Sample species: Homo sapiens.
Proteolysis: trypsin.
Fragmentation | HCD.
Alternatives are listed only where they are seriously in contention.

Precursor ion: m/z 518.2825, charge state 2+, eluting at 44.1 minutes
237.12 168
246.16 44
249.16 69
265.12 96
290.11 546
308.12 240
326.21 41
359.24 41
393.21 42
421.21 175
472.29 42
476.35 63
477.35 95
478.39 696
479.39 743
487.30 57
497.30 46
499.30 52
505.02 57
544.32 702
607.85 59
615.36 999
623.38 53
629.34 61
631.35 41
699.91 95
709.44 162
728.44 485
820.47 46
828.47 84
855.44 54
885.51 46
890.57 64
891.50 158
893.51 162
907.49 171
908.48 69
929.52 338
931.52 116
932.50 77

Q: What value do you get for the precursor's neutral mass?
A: 1034.550 Da, i.e. (m/z − 1.00728) × 2.

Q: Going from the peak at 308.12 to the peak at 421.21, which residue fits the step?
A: The interval measures 113.09 and matches leucine or isoleucine (L/I), residue mass 113.08.

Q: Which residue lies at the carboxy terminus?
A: Arginine (R).

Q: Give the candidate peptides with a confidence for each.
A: (carb)-TYLAGQIAR (99%)

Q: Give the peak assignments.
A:
y(2)+: 246.16
b(2)-H2O+: 290.11
b(2)+: 308.12
y(3)+: 359.24
a(3)+: 393.21
b(3)+: 421.21
y(4)+: 487.30
y(5)+: 544.32
y(6)+: 615.36
y(7)+: 728.44
y(8)+: 891.50

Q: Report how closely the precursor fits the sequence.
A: Calculated m/z 518.2827 implies an error of -0.4 ppm.

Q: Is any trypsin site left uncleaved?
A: No missed cleavages.

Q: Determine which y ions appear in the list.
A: y2, y3, y4, y5, y6, y7 and y8.

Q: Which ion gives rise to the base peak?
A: The peak at m/z 615.36 is y(6)+: the last 6 residues (AGQIAR), charge 1+.